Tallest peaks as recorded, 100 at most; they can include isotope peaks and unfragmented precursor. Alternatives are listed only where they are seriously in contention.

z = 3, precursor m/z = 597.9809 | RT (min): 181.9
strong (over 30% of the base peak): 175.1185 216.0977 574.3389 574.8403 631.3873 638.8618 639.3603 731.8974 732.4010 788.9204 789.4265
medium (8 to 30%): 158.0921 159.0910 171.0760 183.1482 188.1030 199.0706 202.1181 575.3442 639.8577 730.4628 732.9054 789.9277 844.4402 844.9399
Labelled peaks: y1 +R at 175.12 | y5 at 631.39 | y6 +V at 730.46 | y10 2+ at 574.34 | y11 2+ +E at 638.86 | y12 2+ +W at 731.90 | y13 2+ +N at 788.92 | b2 +NT at 216.10 | y1-NH3 at 158.09 | b2-NH3 at 199.07 | a2 at 188.10 | imm. W at 159.09 | y10 2+ iso1 at 574.84 | y10 2+ iso2 at 575.34 | y11 2+ iso1 at 639.36 | y11 2+ iso2 at 639.86 | y12 2+ iso1 at 732.40 | y12 2+ iso2 at 732.91 | y13 2+ iso1 at 789.43 | y13 2+ iso2 at 789.93
Proposed sequence: NTNWEGGFRVPFLVR [very strong, 99%]
Mods: none | Elemental formula: C83H122N24O21 | Intensity explained: 92% | Bonds covered: 7 of 14

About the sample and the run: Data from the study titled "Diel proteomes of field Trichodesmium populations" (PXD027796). Experimental condition: organism: Trichodesmium; material: colonies of mixed morphology; setting: open ocean surface, subtropical Atlantic; extract: SDS protein extract, tryptic digest. Digestion: trypsin. Instrument | Q Exactive HF.